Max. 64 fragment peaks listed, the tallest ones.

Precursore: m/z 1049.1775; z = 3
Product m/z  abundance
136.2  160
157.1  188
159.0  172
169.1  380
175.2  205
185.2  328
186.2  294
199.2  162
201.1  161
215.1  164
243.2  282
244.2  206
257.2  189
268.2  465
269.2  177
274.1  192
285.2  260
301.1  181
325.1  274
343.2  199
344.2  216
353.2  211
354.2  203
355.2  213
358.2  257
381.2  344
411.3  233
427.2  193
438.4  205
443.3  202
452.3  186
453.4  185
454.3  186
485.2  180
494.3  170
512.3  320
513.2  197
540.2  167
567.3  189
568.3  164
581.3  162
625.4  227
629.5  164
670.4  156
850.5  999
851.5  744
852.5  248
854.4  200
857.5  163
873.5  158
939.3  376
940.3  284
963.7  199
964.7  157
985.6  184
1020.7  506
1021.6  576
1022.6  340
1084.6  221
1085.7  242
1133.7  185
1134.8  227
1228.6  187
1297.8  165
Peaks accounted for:
m/z 857.5: y(8)
m/z 985.6: y(9) +Q
m/z 1084.6: y(10) +V
m/z 243.2: b(2) +IE
m/z 358.2: b(3) +D
m/z 215.1: a(2)
m/z 443.3: y(5)-NH3 or a(4)
ID: IEDLMSDELGKADELMAEAVQHLFQAGGK
Est. probability: 90%
Alternative assignments: nothing close
Modified residues: none
Calculated mass: 3144.5108 Da
Precursor neutral mass: 3144.511 Da
Residues whose order the peaks leave open: I1-E2, L4-A19, H22-K29

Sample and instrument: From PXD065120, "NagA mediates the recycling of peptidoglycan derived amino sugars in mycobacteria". In terms of species, the sample is from Mycolicibacterium smegmatis. The sample: material: whole cells; medium: Middlebrook 7H9; time: mid-exponential phase (OD600 0.8); genotype: wild type. The digestion used trypsin. Spectra were acquired on Orbitrap Fusion. Fragment masses are of low resolution, good to about 0.5 m/z.